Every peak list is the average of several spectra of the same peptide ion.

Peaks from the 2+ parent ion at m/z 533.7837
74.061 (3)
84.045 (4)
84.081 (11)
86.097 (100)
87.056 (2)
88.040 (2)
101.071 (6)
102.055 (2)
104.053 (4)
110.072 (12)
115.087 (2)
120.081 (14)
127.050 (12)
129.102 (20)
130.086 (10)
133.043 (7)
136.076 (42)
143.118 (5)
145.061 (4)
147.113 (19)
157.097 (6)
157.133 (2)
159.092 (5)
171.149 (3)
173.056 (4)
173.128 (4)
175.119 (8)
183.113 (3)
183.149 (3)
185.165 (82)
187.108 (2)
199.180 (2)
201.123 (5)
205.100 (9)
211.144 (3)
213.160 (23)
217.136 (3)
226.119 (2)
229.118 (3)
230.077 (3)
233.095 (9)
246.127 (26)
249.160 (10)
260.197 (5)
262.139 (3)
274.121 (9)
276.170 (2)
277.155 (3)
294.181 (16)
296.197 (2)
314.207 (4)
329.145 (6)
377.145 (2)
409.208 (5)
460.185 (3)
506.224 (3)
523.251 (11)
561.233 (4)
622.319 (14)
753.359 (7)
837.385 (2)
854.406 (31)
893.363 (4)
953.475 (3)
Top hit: LVTMVNDFK
Est. probability: 99%
Calculated monoisotopic mass: 1065.5529 Da
Matched intensity: 68%
Cleavages seen: 8 of 8
Source protein: Altronate dehydratase (uxaA, P42604)
Order taken from the database: none
Ions assigned:
| m/z | ion |
|---|---|
| 74.061 | imm(T) |
| 84.081 | imm(K-NH3) |
| 86.097 | imm(L/I) |
| 87.056 | imm(N) |
| 88.040 | imm(D) |
| 104.053 | imm(M) |
| 120.081 | imm(F) |
| 129.102 | y(1)-H2O |
| 130.086 | y(1)-NH3 |
| 147.113 | y(1) |
| 173.128 | internal VT-CO |
| 183.113 | internal VT-H2O |
| 185.165 | a(2) |
| 201.123 | internal VT |
| 205.100 | internal TM-CO |
| 213.160 | b(2) |
| 230.077 | internal ND |
| 233.095 | internal TM |
| 276.170 | y(2)-H2O |
| 277.155 | y(2)-NH3 |
| 294.181 | y(2) |
| 296.197 | b(3)-H2O |
| 314.207 | b(3) |
| 329.145 | internal VND |
| 377.145 | internal NDF |
| 409.208 | y(3) |
| 460.185 | internal MVND |
| 506.224 | y(4)-NH3 |
| 523.251 | y(4) |
| 622.319 | y(5) |
| 753.359 | y(6) |
| 837.385 | y(7)-NH3 |
| 854.406 | y(7) |
| 953.475 | y(8) |

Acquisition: The sample comes from Escherichia coli. The peptide ions were fragmented by HCD.